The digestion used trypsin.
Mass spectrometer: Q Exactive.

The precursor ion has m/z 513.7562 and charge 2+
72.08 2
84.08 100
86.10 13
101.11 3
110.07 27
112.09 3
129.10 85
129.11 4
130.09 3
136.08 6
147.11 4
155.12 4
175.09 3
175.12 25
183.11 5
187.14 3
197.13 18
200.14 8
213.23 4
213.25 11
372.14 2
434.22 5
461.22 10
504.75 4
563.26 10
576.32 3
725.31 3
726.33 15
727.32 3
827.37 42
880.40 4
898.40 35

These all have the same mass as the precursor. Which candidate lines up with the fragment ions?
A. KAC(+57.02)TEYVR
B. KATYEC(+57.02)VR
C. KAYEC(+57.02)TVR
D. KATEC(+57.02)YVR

Pick B, KATYEC(+57.02)VR.

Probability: 99%
Fragment ions: immonium V 72.08, immonium K-17 84.08, a1 101.11, immonium R-17 112.09, immonium R 129.11, immonium Y 136.08, y1 175.12, b2-17 183.11, b2 200.14, y3 434.22, parent-18^2+ 504.75, y4 563.26, y5 726.33, y6 827.37, y7-18 880.40, y7 898.40